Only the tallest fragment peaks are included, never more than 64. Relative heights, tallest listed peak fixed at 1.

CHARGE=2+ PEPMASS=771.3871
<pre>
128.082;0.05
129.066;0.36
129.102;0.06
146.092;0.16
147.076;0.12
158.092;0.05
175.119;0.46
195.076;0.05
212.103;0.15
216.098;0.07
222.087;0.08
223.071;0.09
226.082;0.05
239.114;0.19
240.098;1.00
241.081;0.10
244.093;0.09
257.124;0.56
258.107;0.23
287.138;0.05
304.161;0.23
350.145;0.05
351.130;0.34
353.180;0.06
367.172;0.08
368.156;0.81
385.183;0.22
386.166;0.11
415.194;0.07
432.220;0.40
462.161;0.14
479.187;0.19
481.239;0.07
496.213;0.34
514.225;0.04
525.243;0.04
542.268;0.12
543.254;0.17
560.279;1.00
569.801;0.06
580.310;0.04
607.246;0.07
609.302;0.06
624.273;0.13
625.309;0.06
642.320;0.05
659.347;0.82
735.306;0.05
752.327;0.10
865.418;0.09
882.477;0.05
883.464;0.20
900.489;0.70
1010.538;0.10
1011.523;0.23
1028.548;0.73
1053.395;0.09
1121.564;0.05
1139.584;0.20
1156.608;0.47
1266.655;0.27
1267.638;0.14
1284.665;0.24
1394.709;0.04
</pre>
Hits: {"EQQQQQLVQQER": "high, 99%"}
Chemical formula: C62H104N22O24; Calculated mass: 1540.7594 Da; Explained intensity: 78%; Bonds covered: 9 of 11; Order not shown by the fragments: E1-Q2, Q6-L7
Explained peaks:
<pre>
128.082;0.05 ?
129.066;0.36 ?
129.102;0.06 ?
146.092;0.16 ?
147.076;0.12 ?
158.092;0.05 y1-NH3
175.119;0.46 y1
195.076;0.05 ?
212.103;0.15 ?
216.098;0.07 ?
222.087;0.08 ?
223.071;0.09 ?
226.082;0.05 ?
239.114;0.19 ?
240.098;1.00 b2-H2O
241.081;0.10 b2-NH3
244.093;0.09 ?
257.124;0.56 int. QQ
258.107;0.23 b2
287.138;0.05 y2-NH3
304.161;0.23 y2
350.145;0.05 ?
351.130;0.34 ?
353.180;0.06 ?
367.172;0.08 ?
368.156;0.81 b3-H2O
385.183;0.22 int. QQQ
386.166;0.11 b3
415.194;0.07 y3-NH3
432.220;0.40 y3
462.161;0.14 ?
479.187;0.19 ?
481.239;0.07 ?
496.213;0.34 b4-H2O
514.225;0.04 b4
525.243;0.04 ?
542.268;0.12 y4-H2O
543.254;0.17 y4-NH3
560.279;1.00 y4
569.801;0.06 y9-H2O^2
580.310;0.04 ?
607.246;0.07 ?
609.302;0.06 ?
624.273;0.13 b5-H2O
625.309;0.06 ?
642.320;0.05 y5-NH3
659.347;0.82 y5
735.306;0.05 ?
752.327;0.10 b6-H2O
865.418;0.09 b7-H2O
882.477;0.05 y7-H2O
883.464;0.20 y7-NH3
900.489;0.70 y7
1010.538;0.10 y8-H2O
1011.523;0.23 y8-NH3
1028.548;0.73 y8
1053.395;0.09 ?
1121.564;0.05 ?
1139.584;0.20 y9-NH3
1156.608;0.47 y9
1266.655;0.27 y10-H2O
1267.638;0.14 y10-NH3
1284.665;0.24 y10
1394.709;0.04 y11-H2O
</pre>

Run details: The study's record names Spodoptera frugiperda and Trichoplusia ni. Sample conditions: strain: Sf21; material: cells; extract: tryptic peptides, high pH reversed-phase prefractionated; method: MaxQuant Andromeda peak list, HCD FTMS. Digestion enzyme: trypsin. Note that fragments of known charge are reported as if singly charged.